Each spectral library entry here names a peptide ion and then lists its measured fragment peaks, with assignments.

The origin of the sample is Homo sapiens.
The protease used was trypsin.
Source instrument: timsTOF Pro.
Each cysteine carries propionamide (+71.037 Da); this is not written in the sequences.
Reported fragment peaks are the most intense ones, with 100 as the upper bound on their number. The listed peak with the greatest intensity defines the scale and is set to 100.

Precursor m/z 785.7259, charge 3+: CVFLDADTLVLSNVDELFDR
[216.098, 14]
[239.123, 18]
[246.130, 20] a2
[261.091, 14]
[271.134, 16]
[275.192, 12]
[324.088, 12]
[325.289, 13]
[327.202, 20]
[330.209, 13]
[372.137, 12]
[373.140, 22]
[396.224, 16]
[399.205, 16]
[421.189, 14] b3
[428.232, 20]
[437.213, 20] y3
[451.144, 20]
[468.220, 21]
[469.217, 12]
[473.230, 15]
[484.246, 19]
[488.249, 14]
[495.270, 19]
[497.202, 12]
[498.216, 12]
[500.299, 14]
[510.302, 15]
[511.286, 16]
[518.731, 20]
[526.215, 20]
[528.258, 14]
[536.210, 15]
[540.251, 15]
[540.265, 19]
[546.223, 13]
[550.299, 25] y4
[556.802, 14]
[558.261, 14]
[562.768, 13]
[563.260, 19]
[574.782, 15]
[643.333, 14]
[679.360, 27]
[680.331, 16]
[704.419, 15]
[706.440, 13]
[710.704, 23]
[721.333, 12]
[723.318, 13]
[724.367, 17]
[728.412, 13]
[730.363, 24]
[733.432, 15]
[735.370, 16]
[739.874, 18]
[741.362, 12]
[743.358, 20]
[744.902, 16]
[758.370, 14]
[760.396, 21]
[765.907, 14]
[775.752, 18]
[776.402, 31]
[778.396, 14]
[794.370, 100] y6
[804.394, 12]
[815.396, 16]
[817.379, 26]
[834.401, 16]
[834.551, 14]
[855.478, 22]
[861.313, 17]
[889.432, 16]
[889.481, 22]
[893.449, 18] y7
[911.453, 12] y16++
[918.399, 42] b8-H2O
[936.403, 36] b8
[938.433, 22]
[948.525, 16]
[986.457, 15]
[988.541, 21]
[1011.499, 13]
[1025.465, 13]
[1040.398, 15]
[1043.534, 12]
[1046.545, 20]
[1049.500, 29] b9
[1075.414, 12]
[1085.986, 12]
[1094.497, 29] y9
[1094.529, 17]
[1104.511, 15]
[1107.490, 17]
[1190.561, 12] y10-NH3
[1207.589, 18] y10
[1212.519, 20]
[1306.665, 20] y11
[1348.700, 13] b12
Posterior probability: 99%